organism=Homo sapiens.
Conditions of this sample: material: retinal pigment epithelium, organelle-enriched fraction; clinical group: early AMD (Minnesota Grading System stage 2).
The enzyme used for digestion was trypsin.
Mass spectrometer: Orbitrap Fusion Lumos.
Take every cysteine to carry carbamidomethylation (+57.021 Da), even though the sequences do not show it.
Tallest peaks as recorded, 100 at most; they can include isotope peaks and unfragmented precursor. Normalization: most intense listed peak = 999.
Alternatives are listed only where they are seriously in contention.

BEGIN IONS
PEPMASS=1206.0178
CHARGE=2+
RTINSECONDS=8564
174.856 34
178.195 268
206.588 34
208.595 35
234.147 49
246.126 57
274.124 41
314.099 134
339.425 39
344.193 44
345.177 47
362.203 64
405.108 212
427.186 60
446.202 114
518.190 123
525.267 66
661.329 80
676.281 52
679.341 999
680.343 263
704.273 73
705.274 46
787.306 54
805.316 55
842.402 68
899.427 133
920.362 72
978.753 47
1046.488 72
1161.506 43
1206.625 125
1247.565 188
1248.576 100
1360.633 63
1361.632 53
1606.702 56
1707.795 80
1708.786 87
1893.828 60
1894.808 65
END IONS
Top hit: N[Deamidated]ECLWTDMLSNFGYPGYQSK (prob. 99%)
PTMs: deamidation on N1; Formula: C107H151N25O35S2; Monoisotopic mass: 2410.0246 Da; Precursor mass error: -1.5 ppm; Intensity explained: 79%; Backbone bonds with an ion: 14 of 19; Taxon: Homo sapiens; Residues whose order the peaks leave open: N1-C3, S10-N11, P15-G16, S19-K20
Fragment assignments:
ion	m/z
y2	234.147
y3	362.203
y4	525.267
y6	679.341
y7	842.402
y8	899.427
y9	1046.488
y11	1247.565
y12	1360.633
y14	1606.702
y15	1707.795
y16	1893.828
b3	405.108
b4	518.190
b5	704.273
b6	805.316
b7	920.362
y3-18	344.193
y3-17	345.177
y6-18	661.329
b6-18	787.306
int(CL-28)	246.126
int(CL)	274.124
int(PGYQ)	446.202
y6 iso1	680.343
b5 iso1	705.274
y11 iso1	1248.576
y12 iso1	1361.632
y15 iso1	1708.786